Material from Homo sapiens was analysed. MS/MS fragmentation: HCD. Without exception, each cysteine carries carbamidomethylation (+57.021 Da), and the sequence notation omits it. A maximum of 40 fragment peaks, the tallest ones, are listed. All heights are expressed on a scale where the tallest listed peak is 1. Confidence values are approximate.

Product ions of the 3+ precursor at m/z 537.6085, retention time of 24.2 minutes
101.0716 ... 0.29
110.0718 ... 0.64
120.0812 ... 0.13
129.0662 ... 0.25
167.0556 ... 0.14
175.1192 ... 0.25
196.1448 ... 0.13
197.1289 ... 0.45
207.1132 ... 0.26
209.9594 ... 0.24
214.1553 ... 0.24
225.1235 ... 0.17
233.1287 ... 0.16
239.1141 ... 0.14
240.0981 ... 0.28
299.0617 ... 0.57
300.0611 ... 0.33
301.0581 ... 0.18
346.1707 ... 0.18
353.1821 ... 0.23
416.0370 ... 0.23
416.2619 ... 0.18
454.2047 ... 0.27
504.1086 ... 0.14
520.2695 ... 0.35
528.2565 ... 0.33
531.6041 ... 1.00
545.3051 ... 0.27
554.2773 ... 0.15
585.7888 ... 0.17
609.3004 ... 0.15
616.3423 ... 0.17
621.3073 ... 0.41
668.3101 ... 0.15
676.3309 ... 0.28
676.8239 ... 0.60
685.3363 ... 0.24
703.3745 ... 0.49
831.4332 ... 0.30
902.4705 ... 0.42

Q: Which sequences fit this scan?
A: QLQAMHAQSAELQR
Est. probability: 99%

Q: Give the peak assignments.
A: 175.1192 -> y1, 416.2619 -> y3, 545.3051 -> y4, 616.3423 -> y5, 703.3745 -> y6, 831.4332 -> y7, 902.4705 -> y8, 520.2695 -> y9 2+, 585.7888 -> y10 2+, 621.3073 -> y11 2+, 685.3363 -> y12 2+, 676.3309 -> y12-H2O 2+, 676.8239 -> y12-NH3 2+, 225.1235 -> b2-NH3, 353.1821 -> b3-NH3, 554.2773 -> b5-H2O, 346.1707 -> b6-H2O 2+, 101.0716 -> a1, 214.1553 -> a2, 531.6041 -> precursor-H2O 3+, 110.0718 -> imm. H